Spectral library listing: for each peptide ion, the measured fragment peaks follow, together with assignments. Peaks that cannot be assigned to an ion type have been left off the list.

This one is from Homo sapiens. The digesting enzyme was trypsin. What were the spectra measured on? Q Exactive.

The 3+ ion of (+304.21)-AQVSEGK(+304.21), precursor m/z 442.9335
[305.214, 12%] whole tag
[376.249, 36%] b(1)
[451.314, 45%] y(1)
[476.315, 5%] a(2)
[504.309, 100%] b(2)
[508.340, 78%] y(2)
[575.383, 5%] a(3)
[603.377, 35%] b(3)
[637.383, 31%] y(3)
[672.399, 13%] b(4)-H2O
[690.409, 12%] b(4)
[724.414, 25%] y(4)
Probability correct: 0.99

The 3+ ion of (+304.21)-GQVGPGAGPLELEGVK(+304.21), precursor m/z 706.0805
[268.165, 6%] GPL internal
[305.214, 5%] whole tag
[340.186, 20%] PLE internal
[397.207, 17%] GPLE internal
[451.319, 95%] y(1)
[490.294, 18%] b(2)
[550.387, 23%] y(2)
[561.367, 4%] a(3)
[582.312, 2%] PLELE internal
[589.362, 31%] b(3)
[607.409, 91%] y(3)
[639.334, 6%] PLELEG internal
[646.383, 52%] b(4)
[718.440, 8%] y(4)-H2O
[736.451, 45%] y(4)
[800.458, 19%] b(6)
[843.499, 8%] a(7)
[849.535, 29%] y(5)
[871.494, 96%] b(7)
[928.516, 100%] b(8)
[978.576, 14%] y(6)
[1138.650, 15%] b(10)
[1267.693, 20%] b(11)
Probability correct: 0.99

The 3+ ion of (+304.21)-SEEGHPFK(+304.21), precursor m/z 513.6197
[348.224, 8%] y(3)++
[392.245, 4%] b(1)
[451.315, 47%] y(1)
[521.288, 9%] b(2)
[598.388, 46%] y(2)
[622.337, 3%] a(3)
[650.331, 23%] b(3)
[679.359, 2%] a(4)
[695.440, 100%] y(3)
[707.352, 83%] b(4)
[816.415, 22%] a(5)
[844.411, 37%] b(5)
Probability correct: 0.95

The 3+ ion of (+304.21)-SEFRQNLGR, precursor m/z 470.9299
[305.212, 11%] whole tag
[345.223, 13%] y(3)
[392.245, 17%] b(1)
[445.752, 27%] y(7)++
[459.266, 22%] y(4)
[493.293, 12%] a(2)
[503.278, 7%] b(2)-H2O
[521.284, 100%] b(2)
[570.299, 16%] y(5)-NH3
[587.325, 40%] y(5)
[726.395, 22%] y(6)-NH3
[873.465, 18%] y(7)-NH3
Probability correct: 0.99